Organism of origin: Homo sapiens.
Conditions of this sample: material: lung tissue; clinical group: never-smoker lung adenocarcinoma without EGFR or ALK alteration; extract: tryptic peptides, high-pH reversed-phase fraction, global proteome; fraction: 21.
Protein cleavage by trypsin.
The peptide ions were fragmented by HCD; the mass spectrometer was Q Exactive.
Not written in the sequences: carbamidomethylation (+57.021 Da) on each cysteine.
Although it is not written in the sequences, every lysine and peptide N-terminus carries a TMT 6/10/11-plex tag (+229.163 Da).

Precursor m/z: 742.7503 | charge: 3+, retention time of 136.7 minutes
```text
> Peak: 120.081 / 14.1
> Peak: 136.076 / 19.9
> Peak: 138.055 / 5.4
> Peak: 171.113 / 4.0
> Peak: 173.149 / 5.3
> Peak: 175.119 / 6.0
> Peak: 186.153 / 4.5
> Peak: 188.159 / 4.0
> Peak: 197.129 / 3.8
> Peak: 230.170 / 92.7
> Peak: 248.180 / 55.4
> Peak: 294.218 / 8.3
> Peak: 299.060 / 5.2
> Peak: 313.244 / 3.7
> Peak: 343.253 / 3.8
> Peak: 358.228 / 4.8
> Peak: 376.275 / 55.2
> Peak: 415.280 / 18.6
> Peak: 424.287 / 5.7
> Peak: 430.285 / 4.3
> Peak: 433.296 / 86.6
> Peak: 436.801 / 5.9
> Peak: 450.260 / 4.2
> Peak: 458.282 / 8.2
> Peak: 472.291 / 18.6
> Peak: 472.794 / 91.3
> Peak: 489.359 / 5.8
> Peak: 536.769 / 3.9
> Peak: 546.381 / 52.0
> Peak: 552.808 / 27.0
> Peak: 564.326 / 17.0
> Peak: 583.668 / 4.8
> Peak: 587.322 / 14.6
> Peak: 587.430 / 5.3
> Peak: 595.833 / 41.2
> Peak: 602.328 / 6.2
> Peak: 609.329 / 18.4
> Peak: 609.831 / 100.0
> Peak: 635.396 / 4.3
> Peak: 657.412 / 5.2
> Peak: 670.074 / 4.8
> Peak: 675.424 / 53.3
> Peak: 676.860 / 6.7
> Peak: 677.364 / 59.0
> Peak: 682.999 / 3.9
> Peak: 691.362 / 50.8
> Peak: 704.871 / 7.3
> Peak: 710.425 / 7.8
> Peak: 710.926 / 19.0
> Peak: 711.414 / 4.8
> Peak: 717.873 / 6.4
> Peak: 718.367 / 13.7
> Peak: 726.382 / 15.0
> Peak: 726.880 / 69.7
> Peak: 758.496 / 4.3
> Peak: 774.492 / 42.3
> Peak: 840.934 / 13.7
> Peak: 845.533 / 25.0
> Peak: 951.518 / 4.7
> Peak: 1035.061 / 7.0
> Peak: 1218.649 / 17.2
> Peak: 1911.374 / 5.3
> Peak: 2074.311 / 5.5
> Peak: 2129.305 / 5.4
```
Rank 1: KIEN(+0.98)CNYAVELGK
P(correct): 0.50
Other candidates: KLEN(+0.98)CNYAVELGK, 0.50
Leucine and isoleucine cannot be told apart here.
Measured neutral mass: 2225.229 Da
Interpreted peaks (best match):
376.275  y1+ +K
433.296  y2+ +G
546.381  y3+ +L
675.424  y4+ +E
774.492  y5+ +V
845.533  y6+ +A
587.430  b1+ +K
294.218  b1++
415.280  b3++ +IE
472.794  b4++ +N(+0.98)
552.808  b5++ +C
1218.649  b6+ +N
609.831  b6++
691.362  b7++ +Y
726.880  b8++ +A
840.934  b10++ +VE
657.412  y4-H2O+
717.873  b8-H2O++
718.367  b8-NH3++
171.113  AV internal
136.076  imm Y
230.170  whole tag